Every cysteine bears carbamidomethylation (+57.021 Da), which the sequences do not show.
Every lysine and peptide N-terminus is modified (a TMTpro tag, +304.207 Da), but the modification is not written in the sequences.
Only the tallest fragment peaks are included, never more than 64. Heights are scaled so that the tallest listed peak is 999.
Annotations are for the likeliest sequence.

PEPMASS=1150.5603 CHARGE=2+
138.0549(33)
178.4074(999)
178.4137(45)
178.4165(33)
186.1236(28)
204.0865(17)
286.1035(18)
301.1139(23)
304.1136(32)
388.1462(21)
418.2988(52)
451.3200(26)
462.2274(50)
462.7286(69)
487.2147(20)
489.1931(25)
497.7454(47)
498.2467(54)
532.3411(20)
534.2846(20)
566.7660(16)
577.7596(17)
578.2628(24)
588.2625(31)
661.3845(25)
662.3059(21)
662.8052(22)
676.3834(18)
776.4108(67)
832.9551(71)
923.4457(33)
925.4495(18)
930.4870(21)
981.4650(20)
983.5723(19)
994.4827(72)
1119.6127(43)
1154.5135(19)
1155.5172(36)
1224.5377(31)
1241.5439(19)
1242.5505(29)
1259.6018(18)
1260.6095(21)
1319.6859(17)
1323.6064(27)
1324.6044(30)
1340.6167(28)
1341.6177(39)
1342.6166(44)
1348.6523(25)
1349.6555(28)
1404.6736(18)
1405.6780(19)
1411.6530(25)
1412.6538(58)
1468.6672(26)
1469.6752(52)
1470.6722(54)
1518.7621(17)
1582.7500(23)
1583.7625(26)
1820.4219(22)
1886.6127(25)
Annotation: b1 +L (418.2988), b2 +N (532.3411), b3 +E (661.3845), b4 +D (776.4108), b5 +M[Oxidation] (923.4457), b6 +A (994.4827), b7 +C (1154.5135), b8 +S (1241.5439), b9 +V (1340.6167), b10 +A (1411.6530), b11 +G (1468.6672), b6-CH4SO (930.4870), b11-CH4SO (1404.6736), b9 13C (1341.6177), b9 13C2 (1342.6166), b11-CH4SO 13C (1405.6780)
Sequences that fit:
#1 LNEDM[Oxidation]ACSVAGITSDANVL | 0.99
Modified residues: oxidation on M5; Formula: C88[13C]7H159N23[15N]2O36S2; Monoisotopic mass: 2299.0997 Da; Precursor error: +2.8 ppm; Source protein: Proteasome subunit alpha type-4 (PSMA4, P25789); Neutral mass: 2299.106 Da; Specificity: one end was not made by the enzyme

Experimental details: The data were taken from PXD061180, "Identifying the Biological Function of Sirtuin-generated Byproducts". The specimen is from Homo sapiens. Enzymatic digestion was performed using trypsin. Measured on Orbitrap Fusion Lumos (HCD).